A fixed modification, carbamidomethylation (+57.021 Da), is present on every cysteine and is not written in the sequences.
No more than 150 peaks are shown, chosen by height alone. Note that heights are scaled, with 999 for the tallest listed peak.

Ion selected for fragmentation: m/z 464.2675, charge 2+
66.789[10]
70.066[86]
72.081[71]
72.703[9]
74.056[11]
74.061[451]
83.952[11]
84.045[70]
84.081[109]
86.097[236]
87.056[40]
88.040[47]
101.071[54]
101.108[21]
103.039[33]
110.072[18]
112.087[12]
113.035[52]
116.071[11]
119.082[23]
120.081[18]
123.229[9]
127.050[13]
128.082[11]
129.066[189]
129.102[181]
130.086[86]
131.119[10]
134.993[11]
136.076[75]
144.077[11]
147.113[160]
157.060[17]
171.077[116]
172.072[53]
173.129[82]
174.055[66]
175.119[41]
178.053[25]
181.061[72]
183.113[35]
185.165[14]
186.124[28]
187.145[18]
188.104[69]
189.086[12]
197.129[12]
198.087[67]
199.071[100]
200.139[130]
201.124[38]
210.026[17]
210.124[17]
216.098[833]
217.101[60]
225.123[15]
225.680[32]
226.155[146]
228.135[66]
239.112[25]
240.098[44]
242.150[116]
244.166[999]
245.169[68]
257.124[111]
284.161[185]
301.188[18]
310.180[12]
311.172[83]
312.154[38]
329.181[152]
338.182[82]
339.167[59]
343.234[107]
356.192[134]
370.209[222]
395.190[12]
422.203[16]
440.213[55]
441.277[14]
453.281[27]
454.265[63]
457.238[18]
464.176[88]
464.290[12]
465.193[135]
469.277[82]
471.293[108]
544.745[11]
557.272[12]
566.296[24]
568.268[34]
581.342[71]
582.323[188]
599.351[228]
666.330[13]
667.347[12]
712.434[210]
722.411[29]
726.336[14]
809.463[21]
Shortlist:
1. TNIQQVPK (very high)
Monoisotopic mass: 926.5185 Da | Mass error: +2.1 ppm | Intensity explained: 74% | Backbone bonds with an ion: 6 of 7 | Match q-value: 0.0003 | Protein match: Polyamine transporter 4 (TPO4, Q12256) | Position in protein: 16-23 | Protein's organism: Saccharomyces cerevisiae
Ion assignments:
ion	m/z
Imm-P	70.07
Imm-V	72.08
a1	74.06
Imm-Q-NH3	84.05
Imm-K-NH3	84.08
Imm-L/I	86.10
Imm-N	87.06
Imm-Q	101.07
Imm-K	101.11
y1-H2O	129.10
y1-NH3	130.09
y1	147.11
a2	188.10
int VP	197.13
b2-H2O	198.09
b2-NH3	199.07
int NI-CO	200.14
b2	216.10
b2 M+1	217.10
y2-H2O	226.16
int NI	228.14
int IQ	242.15
y2	244.17
y2 M+1	245.17
int QQ	257.12
a3	301.19
b3-H2O	311.17
b3-NH3	312.15
b3	329.18
y3	343.23
int NIQ	356.19
int IQQ	370.21
b4-NH3	440.21
y4-H2O	453.28
y4-NH3	454.27
b4	457.24
int IQQV	469.28
y4	471.29
b5-NH3	568.27
y5-NH3	582.32
y5	599.35
b6-NH3	667.35
y6	712.43

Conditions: Species listed for the study: Chlamydomonas reinhardtii and Saccharomyces cerevisiae. The study asks how the ER membrane protein Ema19 affects the fate of mitochondrial precursor proteins that fail to be imported in yeast. Sample conditions: material: cell lysate; medium: full medium with 2% glucose; extract: GFP-Trap co-immunoprecipitation, on-bead tryptic digest. The proteins had been digested by trypsin. Acquisition instrument: Q Exactive HF. Fragment peaks have been charge-reduced to 1+ wherever their charge could be determined.